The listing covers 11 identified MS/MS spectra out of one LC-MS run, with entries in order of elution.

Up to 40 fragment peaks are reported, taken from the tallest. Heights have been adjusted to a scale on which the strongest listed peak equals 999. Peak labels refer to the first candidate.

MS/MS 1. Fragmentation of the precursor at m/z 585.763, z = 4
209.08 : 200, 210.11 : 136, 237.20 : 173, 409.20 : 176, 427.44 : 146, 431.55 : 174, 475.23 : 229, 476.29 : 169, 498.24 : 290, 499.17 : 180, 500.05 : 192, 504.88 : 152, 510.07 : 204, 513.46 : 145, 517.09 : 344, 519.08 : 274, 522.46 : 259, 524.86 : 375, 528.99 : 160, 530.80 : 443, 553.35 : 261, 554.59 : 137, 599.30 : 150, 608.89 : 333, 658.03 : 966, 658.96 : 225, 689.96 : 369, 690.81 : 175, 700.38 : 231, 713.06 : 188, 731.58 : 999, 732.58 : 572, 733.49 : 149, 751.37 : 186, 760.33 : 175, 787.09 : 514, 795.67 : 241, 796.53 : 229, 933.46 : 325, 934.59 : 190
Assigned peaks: {"498.24": "y3", "599.30": "y4", "700.38": "y5", "522.46": "y8++", "658.03": "y11++", "731.58": "y12++", "795.67": "y13++", "530.80": "y13+++", "608.89": "y15+++", "689.96": "y17+++", "517.09": "b5", "751.37": "b7"}
Possible sequences:
1. SGENEAYQM(ox)GDVSQKTTWHR, probability 0.99

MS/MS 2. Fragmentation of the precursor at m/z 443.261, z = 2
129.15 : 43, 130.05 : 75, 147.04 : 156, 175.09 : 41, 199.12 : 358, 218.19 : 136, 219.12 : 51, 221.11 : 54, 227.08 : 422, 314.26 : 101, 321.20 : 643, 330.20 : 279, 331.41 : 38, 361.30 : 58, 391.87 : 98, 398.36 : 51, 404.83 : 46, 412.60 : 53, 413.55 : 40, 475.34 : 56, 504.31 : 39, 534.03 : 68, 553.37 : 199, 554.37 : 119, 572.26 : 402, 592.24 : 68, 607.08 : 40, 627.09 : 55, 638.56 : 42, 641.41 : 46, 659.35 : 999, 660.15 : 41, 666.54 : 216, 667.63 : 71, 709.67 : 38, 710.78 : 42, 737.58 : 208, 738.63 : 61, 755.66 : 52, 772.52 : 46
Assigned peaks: {"175.09": "y1", "361.30": "y3", "475.34": "y4", "572.26": "y5", "659.35": "y6", "330.20": "y6++", "772.52": "y7", "227.08": "b2", "314.26": "b3", "641.41": "y6-H2O", "321.20": "y6-H2O++", "199.12": "a2"}
Possible sequences:
1. LLSPNSVR, probability 0.99

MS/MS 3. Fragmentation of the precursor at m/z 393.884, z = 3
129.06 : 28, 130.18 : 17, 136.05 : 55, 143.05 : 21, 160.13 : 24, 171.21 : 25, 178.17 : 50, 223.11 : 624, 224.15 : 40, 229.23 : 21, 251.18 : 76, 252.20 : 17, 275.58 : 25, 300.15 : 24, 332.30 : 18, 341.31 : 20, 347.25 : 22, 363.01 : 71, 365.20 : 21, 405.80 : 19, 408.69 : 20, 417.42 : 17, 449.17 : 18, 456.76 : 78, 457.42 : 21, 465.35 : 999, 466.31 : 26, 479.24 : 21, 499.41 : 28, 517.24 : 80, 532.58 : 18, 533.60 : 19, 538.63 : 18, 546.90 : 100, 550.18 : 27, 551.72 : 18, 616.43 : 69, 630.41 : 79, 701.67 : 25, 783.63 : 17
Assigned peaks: {"630.41": "y5", "465.35": "y8++", "546.90": "y9++", "251.18": "b2", "365.20": "b3", "479.24": "b4", "550.18": "b5", "275.58": "b5++", "129.06": "y1-H2O", "499.41": "y4-H2O", "223.11": "a2", "517.24": "y4 or b9++", "136.05": "imm. Y"}
Possible sequences:
1. SYNNALEKLK, probability 0.99

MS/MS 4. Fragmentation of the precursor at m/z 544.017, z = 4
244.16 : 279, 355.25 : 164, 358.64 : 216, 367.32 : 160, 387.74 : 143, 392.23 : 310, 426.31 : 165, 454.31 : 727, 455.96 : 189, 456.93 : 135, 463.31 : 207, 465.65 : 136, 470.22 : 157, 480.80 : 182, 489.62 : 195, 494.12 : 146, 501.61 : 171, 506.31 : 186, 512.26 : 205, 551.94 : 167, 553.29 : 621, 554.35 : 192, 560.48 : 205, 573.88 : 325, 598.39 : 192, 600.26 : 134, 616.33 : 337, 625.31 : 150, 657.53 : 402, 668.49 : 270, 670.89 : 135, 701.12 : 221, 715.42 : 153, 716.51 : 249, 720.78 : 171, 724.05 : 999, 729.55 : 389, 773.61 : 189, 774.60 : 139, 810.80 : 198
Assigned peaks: {"367.32": "y3", "454.31": "y4", "553.29": "y5", "716.51": "y6", "773.61": "y7", "600.26": "b12++", "657.53": "b13++", "701.12": "b14++", "729.55": "b15++", "554.35": "y5 M+1"}
Possible sequences:
1. GKGIAGREDVTDNSGYVSGYK, probability 0.90

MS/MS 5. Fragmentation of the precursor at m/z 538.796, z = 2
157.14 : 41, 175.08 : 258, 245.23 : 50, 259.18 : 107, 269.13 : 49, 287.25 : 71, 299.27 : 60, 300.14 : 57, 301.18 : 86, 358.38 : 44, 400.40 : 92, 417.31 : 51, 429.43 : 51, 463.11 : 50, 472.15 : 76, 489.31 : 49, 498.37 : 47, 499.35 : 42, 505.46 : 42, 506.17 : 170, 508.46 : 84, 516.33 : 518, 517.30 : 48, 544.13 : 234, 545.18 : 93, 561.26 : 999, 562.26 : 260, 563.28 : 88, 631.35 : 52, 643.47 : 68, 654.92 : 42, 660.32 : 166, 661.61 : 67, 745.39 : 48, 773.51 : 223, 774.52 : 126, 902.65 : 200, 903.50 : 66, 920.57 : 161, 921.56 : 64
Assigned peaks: {"175.08": "y1", "417.31": "y3", "516.33": "y4", "631.35": "y5", "920.57": "y8", "561.26": "b5", "660.32": "b6", "902.65": "b8", "157.14": "y1-H2O", "400.40": "y3-NH3", "498.37": "y4-H2O", "358.38": "b3-NH3", "429.43": "b4-NH3", "643.47": "b6-NH3", "745.39": "a7", "773.51": "y7 or b7", "517.30": "y4 M+1", "562.26": "b5 M+1", "921.56": "y8 M+1"}
Possible sequences:
1. RFAADVLER, probability 0.99

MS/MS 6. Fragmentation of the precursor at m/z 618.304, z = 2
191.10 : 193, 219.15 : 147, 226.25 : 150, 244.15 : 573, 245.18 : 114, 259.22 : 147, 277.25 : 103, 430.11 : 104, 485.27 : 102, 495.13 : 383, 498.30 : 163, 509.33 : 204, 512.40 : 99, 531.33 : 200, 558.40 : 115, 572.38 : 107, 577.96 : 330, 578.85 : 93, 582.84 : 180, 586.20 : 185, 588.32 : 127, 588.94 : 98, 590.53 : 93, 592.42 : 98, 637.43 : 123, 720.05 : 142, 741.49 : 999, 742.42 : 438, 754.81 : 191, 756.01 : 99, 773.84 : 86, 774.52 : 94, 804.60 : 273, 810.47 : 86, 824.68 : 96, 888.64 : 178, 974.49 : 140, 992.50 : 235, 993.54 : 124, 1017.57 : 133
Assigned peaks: {"244.15": "y2", "531.33": "y5", "741.49": "y7", "888.64": "y8", "1017.57": "y9", "509.33": "y9++", "582.84": "y10++", "219.15": "b2", "495.13": "b4", "592.42": "b5", "992.50": "b9", "226.25": "y2-H2O", "974.49": "b9-H2O", "191.10": "a2", "742.42": "y7 M+1", "993.54": "b9 M+1"}
Possible sequences:
1. AFEM(ox)PLTADPK, probability 0.99

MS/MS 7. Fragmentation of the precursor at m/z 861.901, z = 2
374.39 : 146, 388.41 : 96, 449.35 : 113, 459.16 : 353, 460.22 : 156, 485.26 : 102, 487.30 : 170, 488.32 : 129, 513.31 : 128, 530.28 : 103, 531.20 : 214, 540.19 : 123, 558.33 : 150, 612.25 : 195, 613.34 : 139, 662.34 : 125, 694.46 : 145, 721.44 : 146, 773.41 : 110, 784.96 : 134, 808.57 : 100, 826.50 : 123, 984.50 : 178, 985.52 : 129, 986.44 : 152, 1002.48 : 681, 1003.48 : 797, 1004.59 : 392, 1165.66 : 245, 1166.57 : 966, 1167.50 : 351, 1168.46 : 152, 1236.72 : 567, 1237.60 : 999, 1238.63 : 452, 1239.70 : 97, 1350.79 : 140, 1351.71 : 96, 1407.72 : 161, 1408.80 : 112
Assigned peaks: {"374.39": "y3", "1002.48": "y8", "1165.66": "y9", "1236.72": "y10", "487.30": "b5", "558.33": "b6", "721.44": "b7", "984.50": "y8-H2O", "530.28": "a6"}
Possible sequences:
1. VGC(cam)GIAYC(cam)PNQENLK, probability 0.90

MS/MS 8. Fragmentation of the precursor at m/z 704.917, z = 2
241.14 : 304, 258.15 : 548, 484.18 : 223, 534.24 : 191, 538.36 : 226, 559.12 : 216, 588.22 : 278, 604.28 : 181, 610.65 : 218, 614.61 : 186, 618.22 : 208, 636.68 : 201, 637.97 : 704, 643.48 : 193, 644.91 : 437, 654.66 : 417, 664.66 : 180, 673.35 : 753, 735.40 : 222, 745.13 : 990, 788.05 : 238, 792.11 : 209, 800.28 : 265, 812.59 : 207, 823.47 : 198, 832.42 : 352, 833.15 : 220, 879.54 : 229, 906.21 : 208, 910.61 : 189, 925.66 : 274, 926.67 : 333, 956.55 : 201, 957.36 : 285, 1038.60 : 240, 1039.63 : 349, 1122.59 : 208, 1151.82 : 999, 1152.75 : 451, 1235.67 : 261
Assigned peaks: {"812.59": "y7", "925.66": "y8", "1151.82": "y10", "654.66": "y11++", "258.15": "b2", "484.18": "b4", "910.61": "b8", "1038.60": "b9", "241.14": "b2-NH3", "1152.75": "y10 M+1"}
Possible sequences:
1. TRPELTLVQPVR, probability 0.99

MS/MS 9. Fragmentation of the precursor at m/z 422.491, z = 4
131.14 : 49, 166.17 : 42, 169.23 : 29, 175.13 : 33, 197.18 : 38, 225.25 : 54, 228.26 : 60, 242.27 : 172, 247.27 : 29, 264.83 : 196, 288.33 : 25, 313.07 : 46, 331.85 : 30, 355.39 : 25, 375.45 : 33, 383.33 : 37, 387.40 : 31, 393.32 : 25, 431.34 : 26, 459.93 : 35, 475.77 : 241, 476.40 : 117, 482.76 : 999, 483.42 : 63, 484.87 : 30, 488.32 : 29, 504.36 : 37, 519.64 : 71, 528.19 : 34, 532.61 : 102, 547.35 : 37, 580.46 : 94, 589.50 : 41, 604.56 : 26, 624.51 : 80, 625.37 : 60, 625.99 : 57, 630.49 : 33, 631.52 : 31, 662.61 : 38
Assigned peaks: {"175.13": "y1", "431.34": "y3", "264.83": "y4++", "475.77": "y8++", "532.61": "y9++", "482.76": "y12+++", "242.27": "b2", "624.51": "b5", "580.46": "b10++", "225.25": "b2-NH3"}
Possible sequences:
1. IQPVWIGLHDPQKR, probability 0.99

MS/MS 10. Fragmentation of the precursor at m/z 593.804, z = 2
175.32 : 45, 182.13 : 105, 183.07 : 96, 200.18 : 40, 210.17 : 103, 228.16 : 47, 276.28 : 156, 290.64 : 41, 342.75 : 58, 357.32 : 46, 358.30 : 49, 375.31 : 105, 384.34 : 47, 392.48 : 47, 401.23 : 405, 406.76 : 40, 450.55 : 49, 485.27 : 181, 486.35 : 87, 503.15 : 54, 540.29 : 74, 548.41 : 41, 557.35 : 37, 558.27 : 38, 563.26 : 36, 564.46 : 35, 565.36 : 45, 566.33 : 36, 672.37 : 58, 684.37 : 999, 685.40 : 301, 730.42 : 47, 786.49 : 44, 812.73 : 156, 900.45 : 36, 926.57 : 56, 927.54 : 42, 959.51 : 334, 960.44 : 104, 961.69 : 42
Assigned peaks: {"401.23": "y3", "684.37": "y5", "342.75": "y5++", "406.76": "y6++", "959.51": "y7", "228.16": "b2", "375.31": "b3", "503.15": "b4", "786.49": "b6", "210.17": "b2-H2O", "357.32": "b3-H2O", "358.30": "b3-NH3", "485.27": "b4-H2O", "200.18": "a2", "685.40": "y5 M+1", "960.44": "y7 M+1"}
Possible sequences:
1. QVFQPWPER, probability 0.99

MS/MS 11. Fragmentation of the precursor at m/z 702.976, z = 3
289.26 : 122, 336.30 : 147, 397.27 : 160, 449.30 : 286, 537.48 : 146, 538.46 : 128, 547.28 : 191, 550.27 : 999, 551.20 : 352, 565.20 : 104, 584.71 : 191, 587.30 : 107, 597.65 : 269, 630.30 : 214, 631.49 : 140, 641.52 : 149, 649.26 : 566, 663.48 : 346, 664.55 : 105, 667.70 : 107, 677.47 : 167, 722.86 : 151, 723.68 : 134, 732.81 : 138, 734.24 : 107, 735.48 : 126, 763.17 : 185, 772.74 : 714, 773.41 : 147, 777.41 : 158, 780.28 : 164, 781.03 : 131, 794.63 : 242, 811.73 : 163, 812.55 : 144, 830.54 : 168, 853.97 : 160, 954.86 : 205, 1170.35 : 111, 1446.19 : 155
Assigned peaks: {"449.30": "y3", "550.27": "y4", "663.48": "y5", "734.24": "y6", "584.71": "y9++", "649.26": "y10++", "565.20": "b5", "811.73": "b7", "630.30": "b10++", "722.86": "b12++", "763.17": "y12-H2O++", "547.28": "b5-H2O", "289.26": "y2 or b3", "551.20": "y4 M+1", "664.55": "y5 M+1"}
Possible sequences:
1. SNSLYFVQC(cam)C(cam)NAITC(cam)NR, probability 0.99

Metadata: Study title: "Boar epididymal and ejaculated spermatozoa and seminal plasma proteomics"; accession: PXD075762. Sample source (organism): Sus scrofa domesticus. The study characterises the proteomes of boar epididymal spermatozoa, ejaculated spermatozoa and seminal plasma to identify seminal plasma proteins bound to ejaculated sperm. Pooled samples from several boars were separated by SDS-PAGE into 20 gel bands each, and each band was analysed by nanoLC-MS/MS, in technical triplicate for the sperm samples. SDS protein extraction, SDS-PAGE (4-20%) cut into 20 bands, in-gel digestion, C18 zip-tip cleanup; nanoLC (PepMap C18 50 cm, 90 min gradient) on LTQ Orbitrap Velos, positive DDA top-20 CID. Conditions of this sample: strain: Pietrain; material: epididymal spermatozoa; health: mature fertile; fraction: gel band 17; extract: SDS extraction, SDS-PAGE in-gel tryptic digest. Protease: trypsin. Run on LTQ Orbitrap Velos, fragmented with CID. Fragments were measured at unit resolution, so match them within 0.5 m/z.